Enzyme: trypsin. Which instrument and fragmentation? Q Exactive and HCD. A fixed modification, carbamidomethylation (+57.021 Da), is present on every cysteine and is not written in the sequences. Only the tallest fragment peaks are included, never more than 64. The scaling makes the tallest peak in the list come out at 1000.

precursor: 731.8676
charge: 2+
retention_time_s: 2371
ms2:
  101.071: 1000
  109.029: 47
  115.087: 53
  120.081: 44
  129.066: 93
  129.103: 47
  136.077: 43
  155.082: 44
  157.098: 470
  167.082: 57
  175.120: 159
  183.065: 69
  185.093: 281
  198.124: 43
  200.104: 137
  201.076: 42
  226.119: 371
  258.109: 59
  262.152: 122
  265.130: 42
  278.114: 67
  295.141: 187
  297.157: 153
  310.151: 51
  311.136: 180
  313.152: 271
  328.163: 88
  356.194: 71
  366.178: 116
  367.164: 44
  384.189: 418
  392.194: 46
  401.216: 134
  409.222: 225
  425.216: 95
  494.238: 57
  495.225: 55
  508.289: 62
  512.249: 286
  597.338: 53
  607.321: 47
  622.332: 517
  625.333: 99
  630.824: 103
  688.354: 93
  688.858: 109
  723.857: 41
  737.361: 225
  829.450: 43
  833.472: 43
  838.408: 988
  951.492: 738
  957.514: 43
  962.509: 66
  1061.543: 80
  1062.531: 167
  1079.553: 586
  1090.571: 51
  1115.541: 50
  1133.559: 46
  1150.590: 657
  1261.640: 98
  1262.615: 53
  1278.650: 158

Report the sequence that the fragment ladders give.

With m/z 731.8676 and charge 2+, the precursor has a neutral mass of 1461.721 Da.

The y series goes from the C-terminus, and its starting value is water plus a proton (19.018):
y1 175.120: +156.102 = R
y2 262.152: +87.032 = S
y3 409.222: +147.070 = F
y4 508.289: +99.067 = V
y5 622.332: +114.043 = N
y6 737.361: +115.029 = D
y7 838.408: +101.047 = T
y8 951.492: +113.084 = L/I
y9 1079.553: +128.061 = Q
y10 1150.590: +71.037 = A
y11 1278.650: +128.060 = Q
What is left from the last y ion to MH+: 184.08 = a mass that would fit P + S

b-ion ladder, read starting at the N-terminus, from a single proton (1.007):
b2 185.093: +184.086 = a mass that would fit P + S
b3 313.152: +128.059 = Q
b4 384.189: +71.037 = A
b5 512.249: +128.060 = Q
b6 625.333: +113.084 = L/I

Putting the steps together: <gap 184.086>QAQLTDNVFSR. This is not a full sequence. Any L could be I.

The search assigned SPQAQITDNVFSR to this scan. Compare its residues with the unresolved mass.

SP weighs 184.085, for the gap of 184.086.
The whole peptide comes to 1461.721 Da, against 1461.721 measured.

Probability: 99%
Peak identities:
101.071 imm Q
838.408 y7
951.492 y8
1150.590 y10
1079.553 y9
622.332 y5
157.098 a2
384.189 b4
226.119 internal PQ
512.249 b5
185.093 b2
313.152 b3
737.361 y6
409.222 y3
295.141 b3-H2O
1062.531 y9-NH3
175.120 y1
1278.650 y11
297.157 internal PQA
200.104 internal QA
262.152 y2
366.178 b4-H2O
688.858 y12^2 M+1
630.824 y11-H2O^2
625.333 b6
425.216 internal PQAQ
688.354 y12^2
328.163 internal QAQ
1061.543 y9-H2O
356.194 a4
508.289 y4
494.238 b5-H2O
167.082 b2-H2O
495.225 b5-NH3
597.338 a6
607.321 b6-H2O
392.194 y3-NH3
1133.559 y10-NH3
367.164 b4-NH3
120.081 imm F
198.124 internal PQ-CO